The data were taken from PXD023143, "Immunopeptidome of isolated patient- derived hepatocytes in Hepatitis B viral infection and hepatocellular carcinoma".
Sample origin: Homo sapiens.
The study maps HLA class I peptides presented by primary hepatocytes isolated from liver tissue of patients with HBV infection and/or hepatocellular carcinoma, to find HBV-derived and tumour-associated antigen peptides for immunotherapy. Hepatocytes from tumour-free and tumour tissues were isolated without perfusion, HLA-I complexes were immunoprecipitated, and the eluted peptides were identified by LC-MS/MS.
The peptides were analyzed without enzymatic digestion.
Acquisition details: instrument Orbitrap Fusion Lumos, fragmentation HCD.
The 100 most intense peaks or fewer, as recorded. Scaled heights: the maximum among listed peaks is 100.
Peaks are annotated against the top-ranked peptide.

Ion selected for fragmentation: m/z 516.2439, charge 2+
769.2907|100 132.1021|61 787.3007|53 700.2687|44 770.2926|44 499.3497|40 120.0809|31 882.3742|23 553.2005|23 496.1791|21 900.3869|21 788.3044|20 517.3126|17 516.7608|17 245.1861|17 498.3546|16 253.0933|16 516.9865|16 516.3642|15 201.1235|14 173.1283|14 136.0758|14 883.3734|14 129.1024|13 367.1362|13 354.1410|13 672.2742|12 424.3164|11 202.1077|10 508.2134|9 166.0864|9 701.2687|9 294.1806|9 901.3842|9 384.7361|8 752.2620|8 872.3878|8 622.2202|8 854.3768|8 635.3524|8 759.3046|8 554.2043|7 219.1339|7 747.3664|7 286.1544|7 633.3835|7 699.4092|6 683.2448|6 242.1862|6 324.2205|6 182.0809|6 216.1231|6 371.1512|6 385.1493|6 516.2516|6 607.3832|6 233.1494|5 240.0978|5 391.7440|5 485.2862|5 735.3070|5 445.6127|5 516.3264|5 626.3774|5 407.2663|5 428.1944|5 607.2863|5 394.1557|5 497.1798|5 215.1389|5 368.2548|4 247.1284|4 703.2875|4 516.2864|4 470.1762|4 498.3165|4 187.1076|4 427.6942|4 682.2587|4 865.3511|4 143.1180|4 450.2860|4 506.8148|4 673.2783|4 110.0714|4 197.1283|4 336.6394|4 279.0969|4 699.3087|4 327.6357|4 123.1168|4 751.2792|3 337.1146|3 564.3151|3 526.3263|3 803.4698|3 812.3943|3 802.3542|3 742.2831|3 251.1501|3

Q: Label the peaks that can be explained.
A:
imm(H): 110.0714
imm(F): 120.0809
y1: 132.1021
int SL-CO: 173.1283
int SL: 201.1235
y2: 245.1861
b2: 253.0933
b3: 367.1362
b7-H2O++: 385.1493
b7++: 394.1557
b4: 496.1791
b4 M+1: 497.1798
b5: 553.2005
b5 M+1: 554.2043
a6: 672.2742
a6 M+1: 673.2783
b6-H2O: 682.2587
b6-NH3: 683.2448
b6: 700.2687
b6 M+1: 701.2687
a7: 759.3046
b7-H2O: 769.2907
b7-H2O M+1: 770.2926
b7: 787.3007
b7 M+1: 788.3044
a8: 872.3878
b8-H2O: 882.3742
b8-H2O M+1: 883.3734
b8: 900.3869
b8 M+1: 901.3842

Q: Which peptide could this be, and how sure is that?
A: DHNEGFSLI
Confidence: 99%

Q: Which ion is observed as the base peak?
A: The signal at m/z 769.2907 corresponds to b7-H2O, namely the first 7 residues (DHNEGFS), charge 1+ after loss of water.